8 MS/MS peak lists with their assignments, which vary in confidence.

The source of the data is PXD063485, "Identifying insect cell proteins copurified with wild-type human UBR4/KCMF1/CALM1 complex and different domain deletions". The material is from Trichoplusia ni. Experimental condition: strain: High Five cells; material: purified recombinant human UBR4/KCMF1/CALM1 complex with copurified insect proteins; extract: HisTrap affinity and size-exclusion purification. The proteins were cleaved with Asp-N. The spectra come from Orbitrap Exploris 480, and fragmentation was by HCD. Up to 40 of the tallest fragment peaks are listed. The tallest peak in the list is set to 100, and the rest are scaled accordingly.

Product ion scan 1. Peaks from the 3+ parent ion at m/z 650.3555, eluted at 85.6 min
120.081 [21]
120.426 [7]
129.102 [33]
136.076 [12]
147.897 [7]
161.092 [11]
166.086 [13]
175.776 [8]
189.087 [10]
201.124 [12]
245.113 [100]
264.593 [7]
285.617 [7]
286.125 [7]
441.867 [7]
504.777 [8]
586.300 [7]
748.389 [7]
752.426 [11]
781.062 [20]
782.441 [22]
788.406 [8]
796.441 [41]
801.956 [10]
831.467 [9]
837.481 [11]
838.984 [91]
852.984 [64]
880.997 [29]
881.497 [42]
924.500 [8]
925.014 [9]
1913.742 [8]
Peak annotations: y2 +PE (245.113) | y13++ (752.426) | y14++ +V (801.956) | y15++ +A (837.481) | y16++ +S (880.997) | y17++ +S (924.500) | b2 +TS (189.087) | b7 (788.406) | b15++ (796.441) | b16++ +L (852.984) | a2 (161.092) | y16++ M+1 (881.497)
Putative IDs: {"TSSAVWRTPPARLPALPE": "very likely"}
Calculated mass: 1948.0530 Da
Cleavages seen: 8 of 17
Order taken from the database: W6-R7, T8-A15, P17-E18

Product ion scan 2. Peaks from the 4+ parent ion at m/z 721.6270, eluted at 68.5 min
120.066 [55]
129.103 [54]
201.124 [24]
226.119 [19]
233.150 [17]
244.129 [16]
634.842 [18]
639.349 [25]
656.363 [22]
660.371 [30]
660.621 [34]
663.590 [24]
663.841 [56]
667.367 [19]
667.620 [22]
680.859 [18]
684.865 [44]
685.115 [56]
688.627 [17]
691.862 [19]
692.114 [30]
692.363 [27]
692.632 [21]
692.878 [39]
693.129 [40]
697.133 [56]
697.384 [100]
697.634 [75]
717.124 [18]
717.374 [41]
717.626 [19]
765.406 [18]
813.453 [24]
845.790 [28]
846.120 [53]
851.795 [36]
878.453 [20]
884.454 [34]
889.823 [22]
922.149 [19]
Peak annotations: y1 +T (120.066) | y2 +L (233.150) | y12++ (717.374) | b2 +DK (244.129) | b19+++ (765.406) | b21+++ +IE (846.120) | b22+++ +D (884.454) | b23+++ +L (922.149) | b2-H2O (226.119) | prec-H3PO4++++ (697.133) | prec-H2O++++ (717.124) | prec-H3PO4++++ M+1 (697.384) | prec-H3PO4++++ M+2 (697.634)
Putative IDs: {"DKENKIKRAS[Phospho]SLEELSRTKIEDLT": "toss-up", "DKENKIKRASS[Phospho]LEELSRTKIEDLT": "long shot"}

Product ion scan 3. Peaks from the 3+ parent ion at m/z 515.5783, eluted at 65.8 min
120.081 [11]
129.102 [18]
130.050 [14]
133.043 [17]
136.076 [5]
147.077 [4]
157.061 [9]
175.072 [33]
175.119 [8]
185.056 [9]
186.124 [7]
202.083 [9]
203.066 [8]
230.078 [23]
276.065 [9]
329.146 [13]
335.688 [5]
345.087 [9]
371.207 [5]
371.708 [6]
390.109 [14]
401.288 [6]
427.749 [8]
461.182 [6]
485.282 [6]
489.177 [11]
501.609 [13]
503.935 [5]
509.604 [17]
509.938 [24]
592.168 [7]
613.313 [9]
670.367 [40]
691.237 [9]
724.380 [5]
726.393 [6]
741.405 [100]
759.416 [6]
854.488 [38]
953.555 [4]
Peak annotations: y5 (670.367) | y5++ (335.688) | y6 +A (741.405) | y6++ (371.207) | y7 +I (854.488) | y7++ (427.749) | y8 +V (953.555) | b2 +DS (203.066) | b5 +C[Carbamidomethyl]DN (592.168) | b6 +V (691.237) | y1-H2O (129.102) | y2-NH3++ (147.077) | y6-NH3 (724.380) | b2-H2O (185.056) | b3-H2O (345.087) | a2 (175.072) | int. DN-CO (202.083) | int. DN (230.078) | int. C[Carbamidomethyl]D (276.065) | int. DNV (329.146) | int. C[Carbamidomethyl]DN (390.109) | int. C[Carbamidomethyl]DNV (489.177) | F immonium (120.081) | C(cam) immonium (133.043) | Y immonium (136.076)
Putative IDs: {"DSC[Carbamidomethyl]DNVIAGFRYK": "very likely"}
Calculated mass: 1543.7089 Da
Cleavages seen: 5 of 12
Order taken from the database: D1-S2, C3-N5, G9-K13

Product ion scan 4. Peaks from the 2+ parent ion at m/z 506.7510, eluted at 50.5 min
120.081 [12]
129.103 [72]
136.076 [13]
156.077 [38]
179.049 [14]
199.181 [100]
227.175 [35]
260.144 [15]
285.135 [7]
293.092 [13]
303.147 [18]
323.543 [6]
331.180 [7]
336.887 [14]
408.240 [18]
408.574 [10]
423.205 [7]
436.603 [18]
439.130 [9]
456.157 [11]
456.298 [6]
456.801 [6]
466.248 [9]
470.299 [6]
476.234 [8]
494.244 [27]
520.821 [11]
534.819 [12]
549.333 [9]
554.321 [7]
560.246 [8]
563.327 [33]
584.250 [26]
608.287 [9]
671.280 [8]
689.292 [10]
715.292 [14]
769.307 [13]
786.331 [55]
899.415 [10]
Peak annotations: y1 +C[Carbamidomethyl] (179.049) | y2 +N (293.092) | y3 +Y (456.157) | y4 +K (584.250) | y5 +M (715.292) | y6 +A (786.331) | y7 +L (899.415) | b2 +IL (227.175) | y3-NH3 (439.130) | y6-NH3 (769.307) | a2 (199.181) | int. MK (260.144) | int. AMK (331.180) | int. MKY (423.205) | int. AMKY (494.244) | Y immonium (136.076)
Putative IDs: {"ILAMKYNC[Carbamidomethyl]": "near certain"}
Calculated mass: 1011.4882 Da
Cleavages seen: 7 of 7
Order taken from the database: none

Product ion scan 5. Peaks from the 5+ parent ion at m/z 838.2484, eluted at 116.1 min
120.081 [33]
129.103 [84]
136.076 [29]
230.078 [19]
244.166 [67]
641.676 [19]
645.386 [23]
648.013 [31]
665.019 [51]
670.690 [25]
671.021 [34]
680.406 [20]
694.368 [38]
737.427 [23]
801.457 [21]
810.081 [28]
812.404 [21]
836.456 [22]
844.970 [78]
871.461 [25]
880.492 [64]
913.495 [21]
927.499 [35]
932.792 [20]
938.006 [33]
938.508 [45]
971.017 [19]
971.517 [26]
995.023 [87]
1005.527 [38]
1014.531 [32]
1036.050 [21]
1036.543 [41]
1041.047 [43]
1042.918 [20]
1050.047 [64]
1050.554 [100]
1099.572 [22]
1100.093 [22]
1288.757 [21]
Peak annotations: y2 +PK (244.166) | y13 (1288.757) | y14++ +A (680.406) | y15++ +N (737.427) | y16++ +Q (801.457) | y17++ +S (844.970) | y18++ +A (880.492) | y19++ +D (938.006) | y20++ +N (995.023) | b15++ (927.499) | b16++ +S (971.017) | b17++ +S (1014.531) | b18++ +A (1050.047) | y1-H2O (129.103) | y17-NH3++ (836.456) | y21-NH3++ (1036.050) | b17-H2O++ (1005.527) | b18-H2O++ (1041.047) | int. ND (230.078) | F immonium (120.081) | Y immonium (136.076) | y19++ M+1 (938.508) | b16++ M+1 (971.517) | y21-NH3++ M+1 (1036.543) | b18++ M+1 (1050.554)
Putative IDs: {"DKYLNEKRDHLLTNLSSAVNDASQNASGLLSKGLAAFPK with an M+1 precursor": "very likely"}
Calculated mass: 4185.1818 Da
Cleavages seen: 13 of 38
Order taken from the database: D1-L15, S27-F37, P38-K39

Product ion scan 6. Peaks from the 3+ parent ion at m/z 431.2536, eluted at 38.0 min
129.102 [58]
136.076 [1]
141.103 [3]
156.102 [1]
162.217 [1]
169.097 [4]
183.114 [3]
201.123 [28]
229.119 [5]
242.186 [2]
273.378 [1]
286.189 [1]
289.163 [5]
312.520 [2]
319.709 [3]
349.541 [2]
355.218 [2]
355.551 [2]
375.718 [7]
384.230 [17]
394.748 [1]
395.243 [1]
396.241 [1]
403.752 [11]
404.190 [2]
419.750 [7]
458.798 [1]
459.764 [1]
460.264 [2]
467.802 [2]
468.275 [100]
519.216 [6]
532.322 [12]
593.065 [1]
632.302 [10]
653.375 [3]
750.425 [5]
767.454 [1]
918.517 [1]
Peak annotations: y3 +RRE (460.264) | y6 +PPL (767.454) | y6++ (384.230) | y7++ +A (419.750) | y8++ +P (468.275) | y8+++ (312.520) | y9++ +K (532.322) | y9+++ (355.218) | b2 +DL (229.119) | y5-NH3 (653.375) | y6-NH3 (750.425) | y6-NH3++ (375.718) | y8-NH3 (918.517) | y8-NH3++ (459.764) | a2 (201.123) | int. PA-CO (141.103) | int. PA (169.097) | int. LK (242.186) | y9+++ M+1 (355.551)
Putative IDs: {"DLKPAPPLRRE": "near certain"}
Calculated mass: 1290.7408 Da
Cleavages seen: 5 of 10
Order taken from the database: D1-L2, P6-L8, R9-E11

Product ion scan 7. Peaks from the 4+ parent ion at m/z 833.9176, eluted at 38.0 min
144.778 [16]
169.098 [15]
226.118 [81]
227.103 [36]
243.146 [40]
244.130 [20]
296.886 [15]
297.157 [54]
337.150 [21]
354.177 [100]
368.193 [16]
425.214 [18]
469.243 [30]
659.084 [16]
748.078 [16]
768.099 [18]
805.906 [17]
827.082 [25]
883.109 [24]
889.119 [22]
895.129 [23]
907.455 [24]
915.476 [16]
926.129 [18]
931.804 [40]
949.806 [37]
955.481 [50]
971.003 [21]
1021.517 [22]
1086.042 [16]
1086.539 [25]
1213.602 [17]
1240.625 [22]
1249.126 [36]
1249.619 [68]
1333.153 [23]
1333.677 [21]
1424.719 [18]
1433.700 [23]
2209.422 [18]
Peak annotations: y2 +QP (244.130) | y4 +PQ (469.243) | y9 (907.455) | b18++ (971.003) | b19++ +T (1021.517) | b20++ +E (1086.042) | b23++ +PGT (1213.602) | b24++ +A (1249.126) | b26++ +PA (1333.153) | b26+++ (889.119) | b27+++ +Q (931.804) | b28+++ +A (955.481) | y2-H2O (226.118) | y2-NH3 (227.103) | y3-H2O (354.177) | y21-NH3++ (1086.539) | b24-NH3++ (1240.625) | int. PAQ (297.157) | int. APAQ (368.193) | int. QAPQ (425.214) | b24++ M+1 (1249.619)
Putative IDs: {"EASTSAKQARNPQESQVKTEPGTAPAQAPQQP": "very likely"}
Calculated mass: 3331.6393 Da
Cleavages seen: 9 of 31
Order taken from the database: E1-K18, P21-T23, P25-A26, P29-Q30, Q31-P32

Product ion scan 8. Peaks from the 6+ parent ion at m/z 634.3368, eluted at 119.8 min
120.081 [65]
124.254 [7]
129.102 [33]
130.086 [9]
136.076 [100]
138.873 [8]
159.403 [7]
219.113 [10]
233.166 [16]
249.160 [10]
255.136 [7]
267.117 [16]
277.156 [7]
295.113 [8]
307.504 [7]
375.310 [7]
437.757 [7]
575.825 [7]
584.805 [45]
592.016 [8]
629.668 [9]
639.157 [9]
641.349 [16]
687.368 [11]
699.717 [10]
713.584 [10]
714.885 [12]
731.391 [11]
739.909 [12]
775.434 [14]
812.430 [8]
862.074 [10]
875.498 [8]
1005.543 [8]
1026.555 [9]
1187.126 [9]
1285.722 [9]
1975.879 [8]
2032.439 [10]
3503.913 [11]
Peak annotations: y7 (775.434) | y8++ +V (437.757) | y9 +M (1005.543) | y10++ +Y (584.805) | y11++ +I (641.349) | y12++ +F (714.885) | b13++ (739.909) | b20++ (1187.126) | b10-H2O++ (575.825) | b13-NH3++ (731.391) | int. IY-CO (249.160) | int. YM-CO (267.117) | int. IY (277.156) | int. YM (295.113) | F immonium (120.081) | Y immonium (136.076)
Putative IDs: {"DAIQKHFKSLPVNEKEIMTYFIYMVKTN[Deamidated]GNKL": "toss-up", "DAIQKHFKSLPVNEKEIMTYFIYMVKTNGN[Deamidated]KL": "long shot"}